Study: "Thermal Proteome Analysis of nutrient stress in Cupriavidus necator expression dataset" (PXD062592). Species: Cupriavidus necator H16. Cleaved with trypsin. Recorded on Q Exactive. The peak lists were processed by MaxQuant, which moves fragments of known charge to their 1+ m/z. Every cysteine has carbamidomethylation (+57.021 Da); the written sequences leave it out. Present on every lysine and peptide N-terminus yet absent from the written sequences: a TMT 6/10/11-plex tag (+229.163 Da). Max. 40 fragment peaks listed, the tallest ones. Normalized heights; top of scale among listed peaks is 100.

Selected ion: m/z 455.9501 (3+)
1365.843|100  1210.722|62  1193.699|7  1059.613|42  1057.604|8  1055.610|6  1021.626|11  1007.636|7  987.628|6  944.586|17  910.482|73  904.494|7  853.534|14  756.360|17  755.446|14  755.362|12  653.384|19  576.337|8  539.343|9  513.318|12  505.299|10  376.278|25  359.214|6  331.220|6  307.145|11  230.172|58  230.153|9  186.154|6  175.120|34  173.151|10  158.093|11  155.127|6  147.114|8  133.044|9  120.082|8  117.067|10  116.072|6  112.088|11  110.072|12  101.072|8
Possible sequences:
1. EHKPALGR: 98%
Chemical formula: C55[13C]8H106N16[15N]2O15
Theoretical neutral mass: 1364.8294 Da
Precursor mass error: -0.7 ppm
Backbone bonds with an ion: 4 of 7
Peak labels: {"immonium H": 110.072, "immonium R-NH3": 112.088, "y1-NH3": 158.093, "y1": 175.120, "cleaved tag": 230.172, "a1": 331.220, "b1": 359.214, "y5": 513.318, "b3": 853.534, "y7": 1007.636, "b5": 1021.626, "precursor": 1365.843}